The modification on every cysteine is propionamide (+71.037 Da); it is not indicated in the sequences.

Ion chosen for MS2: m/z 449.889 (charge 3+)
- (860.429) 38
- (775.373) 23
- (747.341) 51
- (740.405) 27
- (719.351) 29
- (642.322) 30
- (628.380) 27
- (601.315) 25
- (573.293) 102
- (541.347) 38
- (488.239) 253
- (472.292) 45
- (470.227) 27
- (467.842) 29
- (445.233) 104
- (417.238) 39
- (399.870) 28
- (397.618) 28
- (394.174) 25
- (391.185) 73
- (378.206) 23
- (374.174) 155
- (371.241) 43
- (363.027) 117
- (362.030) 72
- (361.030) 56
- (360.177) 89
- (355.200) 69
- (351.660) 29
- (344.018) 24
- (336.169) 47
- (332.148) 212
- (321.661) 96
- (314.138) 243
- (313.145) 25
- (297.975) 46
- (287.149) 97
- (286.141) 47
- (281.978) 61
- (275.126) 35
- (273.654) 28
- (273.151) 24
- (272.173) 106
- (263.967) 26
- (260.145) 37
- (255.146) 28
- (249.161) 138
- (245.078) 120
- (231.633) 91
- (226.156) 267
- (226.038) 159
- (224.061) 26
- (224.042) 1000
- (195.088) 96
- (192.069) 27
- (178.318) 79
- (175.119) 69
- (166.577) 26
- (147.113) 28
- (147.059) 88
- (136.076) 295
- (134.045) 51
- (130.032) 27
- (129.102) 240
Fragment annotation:
134.045: y1
391.185: y3
488.239: y4
601.315: y5
775.373: y6
195.088: b2
332.148: b3
166.577: b3^2
445.233: b4
573.293: b5
287.149: b5^2
747.341: b6
374.174: b6^2
860.429: b7
245.078: y2-H2O
470.227: y4-H2O
314.138: b3-H2O
417.238: a4
355.200: PKE internal
Match: HGHLQCLPKED
Chance of being right: 99%
Modified residues: only the fixed ones
Formula: C57H90N18O18S
Matched intensity: 32%
Backbone bonds with an ion: 8 of 10
Neutral mass: 1346.645 Da
Residues the ladder does not order: H1-G2, K9-E10

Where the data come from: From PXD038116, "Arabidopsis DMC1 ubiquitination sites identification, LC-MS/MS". Recorded for this sample: organism: Arabidopsis thaliana; material: recombinant DMC1 protein purified from Escherichia coli; treatment: in vitro ubiquitination assay. Proteins were cut into peptides with trypsin. MS/MS acquired on Orbitrap Fusion Lumos.